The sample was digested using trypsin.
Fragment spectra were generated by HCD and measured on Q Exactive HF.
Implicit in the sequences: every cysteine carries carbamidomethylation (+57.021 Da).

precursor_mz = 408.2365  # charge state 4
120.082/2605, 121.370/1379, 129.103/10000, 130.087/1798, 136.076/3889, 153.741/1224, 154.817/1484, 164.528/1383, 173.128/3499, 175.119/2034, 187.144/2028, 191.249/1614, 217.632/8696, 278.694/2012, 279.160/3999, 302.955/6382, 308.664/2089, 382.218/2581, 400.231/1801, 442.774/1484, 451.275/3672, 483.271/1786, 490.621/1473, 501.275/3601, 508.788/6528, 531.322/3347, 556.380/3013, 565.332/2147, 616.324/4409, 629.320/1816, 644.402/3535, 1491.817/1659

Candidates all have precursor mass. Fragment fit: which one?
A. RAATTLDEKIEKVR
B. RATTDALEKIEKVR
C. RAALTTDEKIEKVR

Option A. How many b and y ions does each candidate match? 8 for A, 4 for B and 5 for C.

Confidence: very high, 99%
Interpreted peaks: y8^2 (508.788) | y7^2 (451.275) | b5 (501.275) | y5 (644.402) | y4 (531.322) | b4-H2O (382.218) | y9^2 (565.332) | y1 (175.119) | b4 (400.231) | b5-H2O (483.271)